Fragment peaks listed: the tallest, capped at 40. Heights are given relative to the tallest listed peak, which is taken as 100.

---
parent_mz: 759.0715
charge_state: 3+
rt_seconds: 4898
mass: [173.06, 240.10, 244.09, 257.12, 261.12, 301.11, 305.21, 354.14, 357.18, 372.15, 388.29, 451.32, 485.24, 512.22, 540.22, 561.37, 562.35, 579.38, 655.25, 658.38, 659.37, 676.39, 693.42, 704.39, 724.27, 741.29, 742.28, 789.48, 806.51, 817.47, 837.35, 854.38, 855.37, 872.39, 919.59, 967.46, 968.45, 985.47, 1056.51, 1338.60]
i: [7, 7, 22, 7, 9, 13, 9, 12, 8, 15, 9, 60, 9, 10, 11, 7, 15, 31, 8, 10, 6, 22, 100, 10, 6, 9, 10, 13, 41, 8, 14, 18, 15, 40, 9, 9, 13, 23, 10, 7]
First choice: QQNWDSLIAGDQLINQK(tmtpro) (prob. 0.99)
Modifications: a TMTpro tag on K17
Formula: C93[13C]7H160N26[15N]2O32
Mass error: -0.1 ppm
Matched intensity: 86%
Backbone bonds with an ion: 9 of 16
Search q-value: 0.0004
Order taken from the database: N3-L7, G10-Q12
Explained peaks: y1 451.32, y2 579.38, y3 693.42, y4 806.51, y5 919.59, b2 257.12, b7 872.39, b8 985.47, b9 1056.51, y2-H2O 561.37, y2-NH3 562.35, y3-NH3 676.39, y4-NH3 789.48, b2-NH3 240.10, b3-NH3 354.14, b4-NH3 540.22, b5-NH3 655.25, b6-H2O 741.29, b6-NH3 742.28, b7-H2O 854.38, b7-NH3 855.37, b8-H2O 967.46, b8-NH3 968.45, b12-H2O 1338.60, GD internal 173.06, DQ internal 244.09, GDQ internal 301.11, DQL internal 357.18, AGDQ internal 372.15, whole tag 305.21

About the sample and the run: The sample is from Rattus norvegicus. Experimental condition: material: hippocampus; time: young adult (8 weeks old at start); tmt mix: ethanol gavage and water gavage rats; fraction: 20. Protein digestion was performed with trypsin. For these measurements the instrument was Q Exactive HF.